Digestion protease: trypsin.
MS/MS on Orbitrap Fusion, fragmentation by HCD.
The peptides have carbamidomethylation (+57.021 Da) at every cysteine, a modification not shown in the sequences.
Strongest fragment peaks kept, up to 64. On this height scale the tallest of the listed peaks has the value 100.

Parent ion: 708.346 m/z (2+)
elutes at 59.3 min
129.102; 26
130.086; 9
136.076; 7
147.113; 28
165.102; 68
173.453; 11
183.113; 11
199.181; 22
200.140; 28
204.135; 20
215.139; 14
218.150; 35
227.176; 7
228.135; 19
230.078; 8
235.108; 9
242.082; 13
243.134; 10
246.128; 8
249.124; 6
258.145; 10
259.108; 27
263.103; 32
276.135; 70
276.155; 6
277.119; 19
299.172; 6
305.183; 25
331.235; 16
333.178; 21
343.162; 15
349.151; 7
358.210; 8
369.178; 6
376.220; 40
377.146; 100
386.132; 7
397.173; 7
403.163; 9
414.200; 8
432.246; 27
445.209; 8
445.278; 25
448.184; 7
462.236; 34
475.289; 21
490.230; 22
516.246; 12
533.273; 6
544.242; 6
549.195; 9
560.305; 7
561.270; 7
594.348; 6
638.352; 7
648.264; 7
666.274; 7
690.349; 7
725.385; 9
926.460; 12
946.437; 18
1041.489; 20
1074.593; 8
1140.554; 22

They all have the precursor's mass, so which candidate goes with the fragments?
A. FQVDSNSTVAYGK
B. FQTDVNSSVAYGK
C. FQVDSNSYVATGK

Option: C; peptide: FQVDSNSYVATGK. b and y ions matched: 9 for A, 4 for B and 12 for C.

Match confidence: secure
Assignments: 129.102 is y1-H2O; 130.086 is y1-NH3; 136.076 is imm. Y; 147.113 is y1; 204.135 is y2; 259.108 is b2-NH3; 276.135 is b2; 305.183 is y3; 343.162 is QVD internal; 358.210 is y4-H2O; 376.220 is y4; 462.236 is a4; 475.289 is y5; 490.230 is b4; 638.352 is y6; 725.385 is y7; 926.460 is y9; 1041.489 is y10; 1140.554 is y11